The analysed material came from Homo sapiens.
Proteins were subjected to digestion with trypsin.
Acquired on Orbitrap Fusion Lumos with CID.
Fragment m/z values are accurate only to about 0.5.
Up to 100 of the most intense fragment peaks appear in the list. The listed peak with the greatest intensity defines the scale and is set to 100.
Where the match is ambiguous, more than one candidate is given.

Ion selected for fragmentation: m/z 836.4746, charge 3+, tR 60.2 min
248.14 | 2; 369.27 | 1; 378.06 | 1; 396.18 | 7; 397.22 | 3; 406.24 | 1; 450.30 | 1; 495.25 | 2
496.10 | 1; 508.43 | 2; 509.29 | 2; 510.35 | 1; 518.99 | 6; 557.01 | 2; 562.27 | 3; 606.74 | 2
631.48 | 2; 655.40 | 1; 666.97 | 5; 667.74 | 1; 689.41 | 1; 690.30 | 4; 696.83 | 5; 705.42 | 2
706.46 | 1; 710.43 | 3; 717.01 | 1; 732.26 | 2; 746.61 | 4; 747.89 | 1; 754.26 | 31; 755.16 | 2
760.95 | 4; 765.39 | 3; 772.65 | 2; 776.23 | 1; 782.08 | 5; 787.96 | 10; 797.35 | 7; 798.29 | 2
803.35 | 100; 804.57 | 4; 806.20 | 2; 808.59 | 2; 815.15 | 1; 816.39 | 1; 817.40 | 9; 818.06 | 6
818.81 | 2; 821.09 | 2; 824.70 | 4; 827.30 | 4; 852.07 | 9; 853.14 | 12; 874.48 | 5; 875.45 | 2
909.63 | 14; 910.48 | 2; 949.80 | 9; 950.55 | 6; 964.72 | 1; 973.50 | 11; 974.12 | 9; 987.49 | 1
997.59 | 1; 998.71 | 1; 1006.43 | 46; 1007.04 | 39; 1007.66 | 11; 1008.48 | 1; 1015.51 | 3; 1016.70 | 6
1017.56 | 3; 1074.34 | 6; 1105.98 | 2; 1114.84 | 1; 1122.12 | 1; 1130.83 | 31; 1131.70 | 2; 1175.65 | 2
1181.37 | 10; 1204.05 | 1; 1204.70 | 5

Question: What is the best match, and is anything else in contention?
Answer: [+304.2071]-K[+304.2071]GAGNPQASTLALQSNITQ
Assignment confidence: very high, 99%

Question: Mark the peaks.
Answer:
518.99	b5++
562.27	y5
666.97	b8++
690.30	y6
710.43	b9++
760.95	b10++
803.35	y7
808.59	b11-H2O++
817.40	b11++
853.14	b12++
874.48	y8
875.45	y8 isotope
909.63	b13++
973.50	b14++
1074.34	b16++
1130.83	b17++
1181.37	b18++

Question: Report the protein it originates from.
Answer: Treacle protein (TCOF1, Q13428), residues 1279 to 1297.

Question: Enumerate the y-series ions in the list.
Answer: y5, y6, y7 and y8.

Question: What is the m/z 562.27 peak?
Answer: At m/z 562.27 the ion is y5, which denotes the last 5 residues (SNITQ), charge 1+.

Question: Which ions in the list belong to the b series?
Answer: b5, b8, b9, b10, b11, b12, b13, b14, b16, b17 and b18.